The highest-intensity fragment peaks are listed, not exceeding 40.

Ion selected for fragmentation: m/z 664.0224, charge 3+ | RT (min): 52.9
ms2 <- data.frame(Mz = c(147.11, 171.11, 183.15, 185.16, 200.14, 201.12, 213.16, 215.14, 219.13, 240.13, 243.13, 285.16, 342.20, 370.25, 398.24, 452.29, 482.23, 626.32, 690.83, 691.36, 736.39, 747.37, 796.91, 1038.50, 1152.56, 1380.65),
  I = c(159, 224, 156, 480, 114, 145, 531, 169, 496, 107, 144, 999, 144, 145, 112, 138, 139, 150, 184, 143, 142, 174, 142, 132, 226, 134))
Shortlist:
- LGNLVLEVNGLEKEYGDK [secure]
Mods: none | Backbone bonds with an ion: 10 of 17 | Protein: Energy-dependent translational throttle protein EttA (ettA, A0A0H3CA59) | Location: 319-336 | Observed mass: 1989.045 Da
Annotated peaks: 147.11 is y1, 482.23 is y4, 1038.50 is y9, 1152.56 is y10, 626.32 is y11^2, 1380.65 is y12, 690.83 is y12^2, 747.37 is y13^2, 796.91 is y14^2, 171.11 is b2, 285.16 is b3, 398.24 is b4, 370.25 is a4, 185.16 is internal LV-CO, 213.16 is internal LV, 215.14 is internal LE-CO, 243.13 is internal LE, 342.20 is internal VLE

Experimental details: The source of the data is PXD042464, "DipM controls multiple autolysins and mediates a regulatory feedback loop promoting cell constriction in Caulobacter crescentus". Sample organism: Caulobacter vibrioides. Recorded for this sample: strain: NA1000 derivative; material: cells; extract: anti-FLAG co-immunoprecipitation after formaldehyde crosslinking. Digestion: trypsin. Spectra from Q Exactive Plus, fragmentation method HCD.